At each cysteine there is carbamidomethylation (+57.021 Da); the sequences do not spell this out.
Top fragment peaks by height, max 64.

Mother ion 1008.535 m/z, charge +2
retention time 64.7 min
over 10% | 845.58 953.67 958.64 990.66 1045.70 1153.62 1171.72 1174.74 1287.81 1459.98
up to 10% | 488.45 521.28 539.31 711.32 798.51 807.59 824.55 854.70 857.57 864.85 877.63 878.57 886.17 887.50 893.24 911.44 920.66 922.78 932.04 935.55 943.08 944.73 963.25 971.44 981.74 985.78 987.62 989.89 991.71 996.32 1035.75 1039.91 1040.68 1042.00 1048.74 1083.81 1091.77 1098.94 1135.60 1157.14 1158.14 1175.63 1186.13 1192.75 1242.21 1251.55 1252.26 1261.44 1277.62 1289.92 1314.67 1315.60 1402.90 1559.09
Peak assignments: 488.45: y4, 845.58: y7 +PFL, 958.64: y8 +L, 1045.70: y9 +S, 1174.74: y10 +E, 1287.81: y11 +I, 1402.90: y12 +D, 1459.98: y13 +G, 971.44: b10, 1171.72: b12 +SL, 539.31: b6-H2O, 711.32: b8-H2O, 824.55: b9-H2O, 953.67: b10-H2O, 1040.68: b11-H2O, 1153.62: b12-H2O, 1175.63: y10+i
ID: EIGGTVGDIESLPFLEAIR
Posterior probability: 99%
Mods: none
Chemical formula: C90H146N22O30
Theoretical neutral mass: 2015.0575 Da
Intensity explained: 56%
Cleavages seen: 8 of 18
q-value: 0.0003
Protein's organism: Bacillus subtilis
Measured neutral mass: 2015.055 Da
Order taken from the database: E1-V6, P13-L15, E16-R19

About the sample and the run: Sampled organism(s): Bacillus subtilis subsp. subtilis str. 168. Conditions of this sample: strain: 168 trp+; material: cells (intracellular proteins); extract: Arg-C digest; method: LTQ Orbitrap Elite, CID. Note that fragmentation was by CID. Fragment tolerance: 0.5 m/z.